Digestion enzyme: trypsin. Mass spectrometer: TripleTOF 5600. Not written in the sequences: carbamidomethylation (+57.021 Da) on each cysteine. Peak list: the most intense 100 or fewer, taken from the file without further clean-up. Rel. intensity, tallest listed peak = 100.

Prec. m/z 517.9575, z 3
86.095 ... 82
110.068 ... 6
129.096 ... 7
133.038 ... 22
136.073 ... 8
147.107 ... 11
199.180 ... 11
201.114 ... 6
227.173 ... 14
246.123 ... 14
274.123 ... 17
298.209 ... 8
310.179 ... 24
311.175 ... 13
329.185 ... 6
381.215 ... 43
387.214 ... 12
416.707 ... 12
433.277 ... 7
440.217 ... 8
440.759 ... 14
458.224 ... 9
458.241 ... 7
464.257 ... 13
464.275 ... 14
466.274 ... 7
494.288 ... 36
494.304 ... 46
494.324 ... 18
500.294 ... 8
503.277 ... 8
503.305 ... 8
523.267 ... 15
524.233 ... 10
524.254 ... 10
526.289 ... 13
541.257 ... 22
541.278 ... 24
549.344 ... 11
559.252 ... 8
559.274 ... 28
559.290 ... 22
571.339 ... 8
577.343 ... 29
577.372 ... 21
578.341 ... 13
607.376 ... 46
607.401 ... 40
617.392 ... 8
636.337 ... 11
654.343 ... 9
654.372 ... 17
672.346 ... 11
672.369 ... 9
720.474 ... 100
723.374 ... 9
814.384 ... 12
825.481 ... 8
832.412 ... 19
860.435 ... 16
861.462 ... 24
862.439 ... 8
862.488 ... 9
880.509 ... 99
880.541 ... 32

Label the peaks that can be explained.
86.095 imm(L/I)
136.073 imm(Y)
274.123 int IC
310.179 y2
311.175 b3-18
329.185 b3
381.215 y3
440.217 b4-18
440.759 y7^2
458.224 b4
494.304 y4
500.294 int ICLL
541.257 b5-18
559.274 b5
607.376 y5
654.343 b6-18
672.346 b6
720.474 y6
814.384 b7-18
832.412 b7
880.509 y7

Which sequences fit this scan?
  QSLETICLLLAYK | 99%